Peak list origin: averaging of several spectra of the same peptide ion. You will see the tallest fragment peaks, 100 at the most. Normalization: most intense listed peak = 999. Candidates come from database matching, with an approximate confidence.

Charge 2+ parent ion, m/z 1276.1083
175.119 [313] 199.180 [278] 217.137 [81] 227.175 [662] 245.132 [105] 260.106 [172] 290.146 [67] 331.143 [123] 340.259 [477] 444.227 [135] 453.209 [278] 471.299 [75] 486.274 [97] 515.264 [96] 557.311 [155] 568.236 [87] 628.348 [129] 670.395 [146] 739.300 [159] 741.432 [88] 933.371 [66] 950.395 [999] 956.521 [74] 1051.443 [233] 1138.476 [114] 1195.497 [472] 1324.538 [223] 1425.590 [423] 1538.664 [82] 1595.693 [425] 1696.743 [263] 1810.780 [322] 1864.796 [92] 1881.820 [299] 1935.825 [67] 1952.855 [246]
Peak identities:
950.395 → y_8
227.175 → b_2
340.259 → b_3
1195.497 → y_11
1595.693 → y_15
1425.590 → y_13
1810.780 → y_17
175.119 → y_1
1881.820 → y_18
199.180 → a_2
453.209 → y_3
1696.743 → y_16
1952.855 → y_19
1051.443 → y_9
1324.538 → y_12
260.106 → internal MQ
739.300 → y_6
670.395 → b_6
444.227 → internal LMQA
331.143 → internal MQA
1138.476 → y_10
245.132 → internal LM
486.274 → internal ILMQ
1864.796 → y_18-NH3
741.432 → b_7
568.236 → y_4
1538.664 → y_14
217.137 → internal LM-CO
471.299 → b_4
956.521 → b_9
1935.825 → y_19-NH3
290.146 → y_2
933.371 → y_8-NH3
Possible identities:
#1 IILMQAANTGLTEGSTPNGNDYDR (prob. 0.99)
Chemical formula: C106H171N31O40S | Theoretical neutral mass: 2550.2020 Da | Bonds covered: 20 of 23 | From protein: Quinone-dependent D-lactate dehydrogenase (dld, P06149) | Organism: Escherichia coli | Order not shown by the fragments: P17-N18, G19-N20

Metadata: Organism: Escherichia coli. Fragmented by HCD.